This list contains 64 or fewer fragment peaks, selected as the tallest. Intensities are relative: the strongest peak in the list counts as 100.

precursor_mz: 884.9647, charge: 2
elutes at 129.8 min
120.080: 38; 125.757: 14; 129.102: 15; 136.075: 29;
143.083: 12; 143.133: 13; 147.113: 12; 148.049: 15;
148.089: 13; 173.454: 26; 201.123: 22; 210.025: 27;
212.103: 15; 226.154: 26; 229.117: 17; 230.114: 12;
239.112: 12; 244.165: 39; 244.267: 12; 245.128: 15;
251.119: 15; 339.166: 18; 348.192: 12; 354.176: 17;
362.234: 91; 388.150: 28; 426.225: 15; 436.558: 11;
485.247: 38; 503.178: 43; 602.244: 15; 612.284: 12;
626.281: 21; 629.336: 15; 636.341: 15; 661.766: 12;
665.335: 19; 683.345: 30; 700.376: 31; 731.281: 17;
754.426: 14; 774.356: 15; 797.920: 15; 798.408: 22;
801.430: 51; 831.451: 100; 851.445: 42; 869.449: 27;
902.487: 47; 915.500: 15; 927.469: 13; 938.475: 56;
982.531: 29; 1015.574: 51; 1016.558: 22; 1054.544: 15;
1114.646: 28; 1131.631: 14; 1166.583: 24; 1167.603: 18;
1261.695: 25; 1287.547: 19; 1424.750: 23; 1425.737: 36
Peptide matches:
- FMQTFVLAPEGSVPNK(+4) (85%)
Chemical formula: C81H121[2H]4N19O23S
Calculated monoisotopic mass: 1767.9167 Da
Precursor error: -1.1 ppm
Cleavages seen: 6 of 15
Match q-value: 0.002
From protein: Ras GTPase-activating protein-binding protein 2 (G3BP2, Q9UN86)
Protein's organism: Homo sapiens
Measured neutral mass: 1767.915 Da
Stretches of unproven order: F1-T4, P9-V13, P14-K16
Fragment matches: 120.080: immonium F; 251.119: a2; 348.192: int(TFV); 362.234: y3; 831.451: y8; 902.487: y9; 938.475: b8; 1015.574: y10; 1114.646: y11; 1261.695: y12

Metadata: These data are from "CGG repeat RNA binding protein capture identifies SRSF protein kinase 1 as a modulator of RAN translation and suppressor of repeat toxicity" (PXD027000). The sample was prepared from Homo sapiens. Experimental condition: strain: HEK293T; material: cells; extract: FLAG pull-down of PP7-tagged RNA. Enzymatic digestion was performed using trypsin. How were the spectra acquired? On Orbitrap Fusion, using HCD.